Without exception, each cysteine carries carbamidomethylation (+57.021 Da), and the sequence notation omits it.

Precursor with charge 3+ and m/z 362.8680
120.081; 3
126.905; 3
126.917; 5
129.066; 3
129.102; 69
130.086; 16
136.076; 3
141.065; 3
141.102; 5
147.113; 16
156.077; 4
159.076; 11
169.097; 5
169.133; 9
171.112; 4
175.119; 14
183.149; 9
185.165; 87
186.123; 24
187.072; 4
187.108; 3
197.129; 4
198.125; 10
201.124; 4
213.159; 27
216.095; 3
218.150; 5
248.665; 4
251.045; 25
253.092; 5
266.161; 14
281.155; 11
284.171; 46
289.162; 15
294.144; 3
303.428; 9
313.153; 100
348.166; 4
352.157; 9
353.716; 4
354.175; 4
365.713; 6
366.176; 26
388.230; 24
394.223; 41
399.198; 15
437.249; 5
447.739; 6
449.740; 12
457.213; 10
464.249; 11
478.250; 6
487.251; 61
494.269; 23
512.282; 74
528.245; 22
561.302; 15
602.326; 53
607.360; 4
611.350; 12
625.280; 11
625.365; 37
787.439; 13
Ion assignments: {"y1 +R": 175.12, "y2 +N": 289.16, "y3 +V": 388.23, "y5 +DV": 602.33, "y6^2+ +K": 365.71, "y7 +G": 787.44, "y7^2+": 394.22, "y9^2+ +GE": 487.25, "b2 +LG": 171.11, "y8-H2O^2+": 449.74, "y9-H2O^2+": 478.25, "b9-H2O^2+": 447.74}
Ranking:
* LGEGKDVVNR	0.99
Calculated monoisotopic mass: 1085.5829 Da; Mass error: -0.7 ppm; Share of listed intensity explained: 23%; Cleavages seen: 8 of 9; Source protein: Glucose-6-phosphate 1-dehydrogenase (g6pd, A0A2B4RL72); Species: Stylophora pistillata; Neutral mass: 1085.582 Da

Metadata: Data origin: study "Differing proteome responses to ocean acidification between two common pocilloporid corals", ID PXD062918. Source species: Stylophora pistillata. Experimental condition: material: whole body tissue; treatment: seawater pCO2 ~940 ppm; time: 62 days; medium: seawater at 28 C; method: Q Exactive HF, label-free. The peptides result from digestion with trypsin. Fragmentation was done with HCD.